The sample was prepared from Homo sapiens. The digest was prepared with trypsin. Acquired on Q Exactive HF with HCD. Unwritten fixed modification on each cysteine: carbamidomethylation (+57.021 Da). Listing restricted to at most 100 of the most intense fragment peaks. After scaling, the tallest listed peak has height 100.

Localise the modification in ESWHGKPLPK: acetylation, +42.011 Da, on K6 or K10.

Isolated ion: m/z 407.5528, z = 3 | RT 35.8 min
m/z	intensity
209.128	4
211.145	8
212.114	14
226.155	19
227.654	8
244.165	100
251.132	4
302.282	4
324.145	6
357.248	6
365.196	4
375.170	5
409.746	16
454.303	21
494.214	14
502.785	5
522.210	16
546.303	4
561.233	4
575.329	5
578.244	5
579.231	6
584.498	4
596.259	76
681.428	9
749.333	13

The residue carrying it is K6: ESWHGK(ac)PLPK. Supporting ion data: y(4)++ at 227.654, y(2) at 244.165 and y(4) at 454.303. Fit: K6, not K10.

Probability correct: 99%
Labelled peaks: int PL at 211.145, y(2)-H2O at 226.155, y(4)++ at 227.654, y(2) at 244.165, int WH at 324.145, y(3) at 357.248, a(3) at 375.170, y(7)++ at 409.746, y(4) at 454.303, y(8)++ at 502.785, b(4)-H2O at 522.210, y(9)++ at 546.303, b(5)-H2O at 579.231, y(6) at 681.428, b(6)-H2O at 749.333